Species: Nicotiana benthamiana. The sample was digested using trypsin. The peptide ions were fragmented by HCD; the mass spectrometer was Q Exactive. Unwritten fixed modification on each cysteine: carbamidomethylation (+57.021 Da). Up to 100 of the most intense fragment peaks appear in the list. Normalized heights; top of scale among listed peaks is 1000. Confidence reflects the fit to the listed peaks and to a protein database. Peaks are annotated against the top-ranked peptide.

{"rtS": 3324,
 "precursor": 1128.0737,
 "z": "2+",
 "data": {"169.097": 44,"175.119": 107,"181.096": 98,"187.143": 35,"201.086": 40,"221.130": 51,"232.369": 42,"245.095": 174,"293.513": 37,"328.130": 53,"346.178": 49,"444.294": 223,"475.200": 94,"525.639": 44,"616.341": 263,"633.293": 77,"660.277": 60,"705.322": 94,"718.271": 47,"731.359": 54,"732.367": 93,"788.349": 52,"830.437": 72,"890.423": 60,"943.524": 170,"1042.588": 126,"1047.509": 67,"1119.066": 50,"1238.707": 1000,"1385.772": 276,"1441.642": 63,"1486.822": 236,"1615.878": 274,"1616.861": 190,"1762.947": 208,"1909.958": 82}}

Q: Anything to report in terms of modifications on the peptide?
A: Modified: yes (oxidation on M1).

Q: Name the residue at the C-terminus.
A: R, that is, arginine.

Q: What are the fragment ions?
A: y1 = 175.119, y4 = 444.294, y6 = 616.341, y7 = 731.359, y8 = 830.437, y9 = 943.524, y10 = 1042.588, y12 = 1238.707, y13 = 1385.772, y14 = 1486.822, y15 = 1615.878, y16 = 1762.947, b2 = 245.095, b2-CH4SO = 181.096, b3-H2O = 328.130, b4-H2O = 475.200, b6-CH4SO = 705.322, precursor-H2O++ = 1119.066, internal PTF = 346.178

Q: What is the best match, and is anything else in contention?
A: M(ox)PTFFETFPVVLVDGDGIVR - 99%